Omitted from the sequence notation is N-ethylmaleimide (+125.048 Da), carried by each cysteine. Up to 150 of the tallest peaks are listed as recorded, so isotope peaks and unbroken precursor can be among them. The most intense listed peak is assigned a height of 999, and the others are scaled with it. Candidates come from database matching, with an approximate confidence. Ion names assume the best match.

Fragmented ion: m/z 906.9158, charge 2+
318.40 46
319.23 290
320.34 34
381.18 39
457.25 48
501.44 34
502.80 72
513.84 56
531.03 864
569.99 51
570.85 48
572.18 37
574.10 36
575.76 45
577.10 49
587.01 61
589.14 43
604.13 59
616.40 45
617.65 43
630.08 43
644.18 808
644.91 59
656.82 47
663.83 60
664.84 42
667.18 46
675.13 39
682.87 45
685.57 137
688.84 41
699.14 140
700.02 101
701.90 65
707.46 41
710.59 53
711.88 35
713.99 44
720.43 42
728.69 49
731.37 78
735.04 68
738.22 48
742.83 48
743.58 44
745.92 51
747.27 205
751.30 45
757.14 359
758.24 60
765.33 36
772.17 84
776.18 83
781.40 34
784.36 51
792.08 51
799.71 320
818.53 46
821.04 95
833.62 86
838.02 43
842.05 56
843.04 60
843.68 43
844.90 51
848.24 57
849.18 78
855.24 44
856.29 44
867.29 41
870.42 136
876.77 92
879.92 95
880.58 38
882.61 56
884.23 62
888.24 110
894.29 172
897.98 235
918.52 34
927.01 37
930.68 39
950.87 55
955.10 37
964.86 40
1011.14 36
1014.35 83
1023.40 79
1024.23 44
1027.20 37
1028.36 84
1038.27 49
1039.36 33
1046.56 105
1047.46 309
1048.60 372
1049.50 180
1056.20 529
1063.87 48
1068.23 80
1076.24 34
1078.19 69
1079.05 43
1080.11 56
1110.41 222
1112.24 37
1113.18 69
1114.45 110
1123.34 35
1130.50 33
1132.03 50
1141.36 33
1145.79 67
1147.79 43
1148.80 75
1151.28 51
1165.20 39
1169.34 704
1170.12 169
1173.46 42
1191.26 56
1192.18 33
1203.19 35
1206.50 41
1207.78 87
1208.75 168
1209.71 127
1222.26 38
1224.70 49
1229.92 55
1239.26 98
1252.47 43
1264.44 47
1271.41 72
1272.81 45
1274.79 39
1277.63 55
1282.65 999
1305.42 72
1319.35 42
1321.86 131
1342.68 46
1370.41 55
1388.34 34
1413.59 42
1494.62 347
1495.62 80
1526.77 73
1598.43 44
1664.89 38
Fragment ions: 319.23 [y3 +GSR], 531.03 [y5 +PD], 644.18 [y6 +L], 757.14 [y7 +I], 894.29 [y8 +H], 1023.40 [y9 +E], 1110.41 [y10 +S], 1239.26 [y11 +E], 1370.41 [y12 +M], 685.57 [y12²⁺], 799.71 [y13²⁺ +C], 574.10 [b4], 1056.20 [b8], 1169.34 [b9 +I], 1282.65 [b10 +L], 1494.62 [b12 +PD], 776.18 [b13²⁺ +G], 772.17 [b6-H2O], 1038.27 [b8-H2O], 1151.28 [b9-H2O], 1264.44 [b10-H2O], 675.13 [a5], 1028.36 [a8], 897.98 [parent-H2O²⁺], 758.24 [y7+i], 1024.23 [y9+i], 1039.36 [b8-H2O+i], 1495.62 [b12+i]
Best hit: TLCMESEHILPDGSR
Match probability: 99%
Modifications: only the fixed ones
Formula: C75H121N21O27S2
Monoisotopic mass: 1811.8182 Da
Error: -0.6 ppm
Share of listed intensity explained: 47%
Backbone bonds with an ion: 11 of 14
Protein: Sucrase-isomaltase, intestinal (Mgam, A0A571BF69)
Taxon: Mus musculus
Order not fixed by the main ion series: T1-L2, P11-D12, S14-R15

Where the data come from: Proteins were proteolysed with trypsin. Tandem mass spectra were obtained on Orbitrap Fusion Lumos by means of CID fragmentation. Fragment masses are of low resolution, good to about 0.5 m/z.